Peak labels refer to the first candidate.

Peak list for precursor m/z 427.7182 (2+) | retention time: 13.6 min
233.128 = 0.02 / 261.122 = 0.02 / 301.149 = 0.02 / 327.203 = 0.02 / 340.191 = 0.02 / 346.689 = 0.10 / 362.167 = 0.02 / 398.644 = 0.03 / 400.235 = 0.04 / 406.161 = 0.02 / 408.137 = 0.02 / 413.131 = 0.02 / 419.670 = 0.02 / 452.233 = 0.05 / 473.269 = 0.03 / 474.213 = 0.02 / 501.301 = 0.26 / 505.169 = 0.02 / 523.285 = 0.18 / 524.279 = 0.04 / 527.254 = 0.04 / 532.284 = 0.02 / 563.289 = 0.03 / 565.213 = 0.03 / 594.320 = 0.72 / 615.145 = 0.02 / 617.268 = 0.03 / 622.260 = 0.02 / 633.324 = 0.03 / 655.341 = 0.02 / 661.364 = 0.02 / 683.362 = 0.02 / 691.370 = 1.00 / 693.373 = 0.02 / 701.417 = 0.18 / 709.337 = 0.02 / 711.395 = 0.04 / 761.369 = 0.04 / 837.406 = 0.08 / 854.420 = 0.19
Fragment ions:
- 523.285: y5
- 594.320: y6
- 691.370: y7
- 261.122: b2
- 233.128: a2
- 301.149: internal AAAS
Peptide: YPAAASFK, 70%; anything else, 30%
Precursor neutral mass: 853.422 Da

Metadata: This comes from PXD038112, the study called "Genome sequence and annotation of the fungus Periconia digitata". Origin (species): Periconia digitata. Experimental condition: strain: Y3 (CNCM I-4278); material: mycelium. The digesting enzyme was trypsin. Tandem mass spectra were obtained on timsTOF Pro.